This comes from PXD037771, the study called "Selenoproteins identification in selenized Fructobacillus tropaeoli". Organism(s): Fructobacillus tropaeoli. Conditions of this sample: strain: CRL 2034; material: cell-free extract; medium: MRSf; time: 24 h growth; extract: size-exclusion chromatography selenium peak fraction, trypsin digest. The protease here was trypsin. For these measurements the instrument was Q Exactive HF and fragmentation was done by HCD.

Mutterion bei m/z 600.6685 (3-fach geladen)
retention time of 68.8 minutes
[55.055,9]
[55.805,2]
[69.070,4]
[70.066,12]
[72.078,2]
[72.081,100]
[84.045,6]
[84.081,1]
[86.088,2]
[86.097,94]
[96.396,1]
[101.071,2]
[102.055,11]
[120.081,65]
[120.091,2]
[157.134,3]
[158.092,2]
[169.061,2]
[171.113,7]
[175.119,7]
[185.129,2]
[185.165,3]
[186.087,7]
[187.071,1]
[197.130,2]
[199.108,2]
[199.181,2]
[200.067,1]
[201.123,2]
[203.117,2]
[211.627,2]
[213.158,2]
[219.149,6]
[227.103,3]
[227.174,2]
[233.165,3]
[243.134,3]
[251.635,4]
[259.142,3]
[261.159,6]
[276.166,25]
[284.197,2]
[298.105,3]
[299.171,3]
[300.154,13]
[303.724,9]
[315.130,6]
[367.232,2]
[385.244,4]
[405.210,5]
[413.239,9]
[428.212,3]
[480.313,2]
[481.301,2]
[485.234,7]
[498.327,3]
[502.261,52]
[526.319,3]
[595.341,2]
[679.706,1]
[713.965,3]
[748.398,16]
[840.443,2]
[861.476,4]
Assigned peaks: y1 = 175.119, y2 = 276.166, y3 = 405.210, y4 = 502.261, y4++ = 251.635, y6 = 748.398, y7 = 861.476, b2 = 171.113, b3 = 300.154, b4 = 413.239, b5 = 526.319, b8 = 840.443, y1-NH3 = 158.092, y2-NH3 = 259.142, y4-NH3 = 485.234, a4 = 385.244, a5 = 498.327, GE-H2O internal = 169.061, VI-CO internal = 185.165, GQ internal = 186.087, GE internal = 187.071, VP internal = 197.130, PE-CO internal = 199.108, LL-CO internal = 199.181, VI internal = 213.158, PE internal = 227.103, LL internal = 227.174, IF-CO internal = 233.165, EL internal = 243.134, IF internal = 261.159, LLG internal = 284.197, LGQ internal = 299.171, GQE internal = 315.130, LGQE internal = 428.212, imm(P) = 70.066, imm(V) = 72.081, imm(E-H2O) = 84.045, imm(L/I) = 86.097, imm(Q) = 101.071, imm(E) = 102.055, imm(F) = 120.081
Top candidate: LGELLGQEVIFVPETR
Reliability: 0.99
Formula: C82H134N20O25
Calculated mass: 1798.9829 Da
Backbone bonds with an ion: 11 of 15
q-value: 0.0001
Protein match: Phosphoglycerate kinase (pgk, A0A3F3H4C0)
Position in protein: 81-96
Organism: Fructobacillus tropaeoli
Observed mass: 1798.984 Da
Stretches of unproven order: L1-G2, G6-E8, F11-V12